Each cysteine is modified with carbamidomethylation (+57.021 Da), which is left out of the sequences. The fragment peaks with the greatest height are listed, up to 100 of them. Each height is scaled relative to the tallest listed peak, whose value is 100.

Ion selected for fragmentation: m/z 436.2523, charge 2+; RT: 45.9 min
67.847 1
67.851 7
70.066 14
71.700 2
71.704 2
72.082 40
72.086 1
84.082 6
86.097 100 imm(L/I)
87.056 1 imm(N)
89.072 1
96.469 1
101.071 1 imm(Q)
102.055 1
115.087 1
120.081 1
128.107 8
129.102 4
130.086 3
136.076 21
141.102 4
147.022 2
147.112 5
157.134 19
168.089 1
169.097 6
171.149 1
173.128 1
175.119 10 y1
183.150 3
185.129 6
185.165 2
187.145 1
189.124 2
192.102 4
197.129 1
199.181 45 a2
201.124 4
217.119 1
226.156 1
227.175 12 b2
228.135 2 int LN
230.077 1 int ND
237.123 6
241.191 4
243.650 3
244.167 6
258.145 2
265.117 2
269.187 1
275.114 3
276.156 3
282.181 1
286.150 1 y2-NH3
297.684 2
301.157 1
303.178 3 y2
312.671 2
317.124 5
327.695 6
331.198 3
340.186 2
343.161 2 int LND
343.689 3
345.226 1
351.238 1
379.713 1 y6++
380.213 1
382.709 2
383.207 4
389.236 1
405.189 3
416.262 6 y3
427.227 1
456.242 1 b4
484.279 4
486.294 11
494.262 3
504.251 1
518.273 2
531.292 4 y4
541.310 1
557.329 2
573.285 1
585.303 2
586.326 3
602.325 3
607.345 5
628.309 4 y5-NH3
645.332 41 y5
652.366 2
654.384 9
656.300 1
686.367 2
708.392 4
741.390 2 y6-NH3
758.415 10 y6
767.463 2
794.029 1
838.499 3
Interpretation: LLNDLQR
Estimated confidence: near certain
Formula: C37H66N12O12; Calculated mass: 870.4923 Da; Intensity explained: 44%; Backbone bonds with an ion: 6 of 6; Order not fixed by the main ion series: none

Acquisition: Species in the dataset: Caenorhabditis briggsae and Pristionchus pacificus. Sample details: material: whole animals (gravid adults); genotype: wild type; treatment: IgG control (rabbit IgG); time: adult; extract: immunoprecipitation. Digestion was done with trypsin. For these measurements the instrument was Q Exactive Plus and fragmentation was done by HCD.